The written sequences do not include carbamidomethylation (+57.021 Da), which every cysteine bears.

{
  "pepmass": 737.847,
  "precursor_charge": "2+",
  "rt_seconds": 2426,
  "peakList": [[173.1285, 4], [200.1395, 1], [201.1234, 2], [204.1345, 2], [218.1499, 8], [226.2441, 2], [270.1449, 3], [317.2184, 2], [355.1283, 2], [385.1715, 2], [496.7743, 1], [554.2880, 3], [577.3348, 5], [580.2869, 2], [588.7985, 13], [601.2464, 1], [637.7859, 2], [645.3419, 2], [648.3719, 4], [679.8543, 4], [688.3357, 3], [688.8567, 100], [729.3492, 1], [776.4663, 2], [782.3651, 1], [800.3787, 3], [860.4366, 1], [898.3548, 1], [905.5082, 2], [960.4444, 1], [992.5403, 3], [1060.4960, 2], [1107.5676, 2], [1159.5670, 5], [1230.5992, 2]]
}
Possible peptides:
1. SLS(+79.97)DSEKAPYVAK, 99%
Explained intensity: 91%; Cleavages seen: 9 of 12; Precursor neutral mass: 1473.679 Da
Assignments:
- 173.1285: a2
- 200.1395: y2-H2O
- 201.1234: b2
- 218.1499: y2
- 270.1449: b3-H3PO4
- 317.2184: y3
- 385.1715: b4-H3PO4
- 496.7743: y9++
- 554.2880: y10++
- 577.3348: y5
- 580.2869: b11-H3PO4++
- 588.7985: y11-H3PO4++
- 601.2464: b6-H3PO4
- 637.7859: y11++
- 645.3419: y12-H3PO4++
- 648.3719: y6
- 688.8567: precursor-H3PO4++
- 776.4663: y7
- 800.3787: b8-H3PO4
- 898.3548: b8
- 905.5082: y8
- 992.5403: y9
- 1060.4960: b10-H3PO4
- 1107.5676: y10
- 1159.5670: b11-H3PO4
- 1230.5992: b12-H3PO4

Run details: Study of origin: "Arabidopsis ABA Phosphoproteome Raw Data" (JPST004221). Species of origin: Arabidopsis thaliana. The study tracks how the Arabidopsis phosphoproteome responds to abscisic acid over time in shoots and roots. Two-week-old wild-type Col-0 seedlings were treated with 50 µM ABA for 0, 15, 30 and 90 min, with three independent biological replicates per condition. Recorded for this sample: strain: Col-0; genotype: wild type; material: shoot; treatment: abscisic acid (ABA); dose: 50 µM; time: 90 min; extract: phosphopeptide enrichment (HAMMOC). Proteolytic enzyme: trypsin. MS/MS on Q Exactive, fragmentation by HCD.